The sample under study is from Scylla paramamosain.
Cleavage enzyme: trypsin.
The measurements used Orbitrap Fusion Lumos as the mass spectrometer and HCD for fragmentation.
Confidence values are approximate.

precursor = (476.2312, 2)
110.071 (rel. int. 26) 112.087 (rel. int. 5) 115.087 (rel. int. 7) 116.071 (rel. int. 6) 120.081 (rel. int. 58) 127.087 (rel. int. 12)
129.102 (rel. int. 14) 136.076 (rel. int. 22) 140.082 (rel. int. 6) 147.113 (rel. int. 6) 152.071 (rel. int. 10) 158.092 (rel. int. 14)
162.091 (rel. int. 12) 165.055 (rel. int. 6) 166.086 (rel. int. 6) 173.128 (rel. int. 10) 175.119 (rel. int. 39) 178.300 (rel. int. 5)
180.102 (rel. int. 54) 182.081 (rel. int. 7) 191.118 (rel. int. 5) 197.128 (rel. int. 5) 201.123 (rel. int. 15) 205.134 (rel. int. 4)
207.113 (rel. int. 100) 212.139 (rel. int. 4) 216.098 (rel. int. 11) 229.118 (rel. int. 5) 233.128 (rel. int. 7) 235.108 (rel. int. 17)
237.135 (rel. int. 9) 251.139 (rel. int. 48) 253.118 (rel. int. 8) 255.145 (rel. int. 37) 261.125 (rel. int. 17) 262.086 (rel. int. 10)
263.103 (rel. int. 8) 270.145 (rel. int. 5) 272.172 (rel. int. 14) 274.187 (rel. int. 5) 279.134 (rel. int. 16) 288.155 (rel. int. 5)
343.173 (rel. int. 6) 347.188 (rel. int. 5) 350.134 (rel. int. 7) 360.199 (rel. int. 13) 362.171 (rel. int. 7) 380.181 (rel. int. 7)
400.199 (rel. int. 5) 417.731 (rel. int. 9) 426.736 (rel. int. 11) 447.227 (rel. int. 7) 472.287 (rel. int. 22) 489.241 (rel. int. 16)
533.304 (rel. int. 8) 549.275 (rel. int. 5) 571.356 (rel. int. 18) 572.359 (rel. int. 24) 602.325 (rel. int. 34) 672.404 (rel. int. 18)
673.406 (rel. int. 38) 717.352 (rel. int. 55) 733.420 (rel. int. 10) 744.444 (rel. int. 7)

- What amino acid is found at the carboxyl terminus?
  Arginine, i.e. R.

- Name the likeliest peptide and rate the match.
    SFDLENAR	99%

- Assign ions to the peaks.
  112.087 R-NH3 immonium, 120.081 F immonium, 158.092 y1-NH3, 175.119 y1, 207.113 a2, 235.108 b2, 343.173 y3-NH3, 350.134 b3, 360.199 y3, 489.241 y4, 602.325 y5, 717.352 y6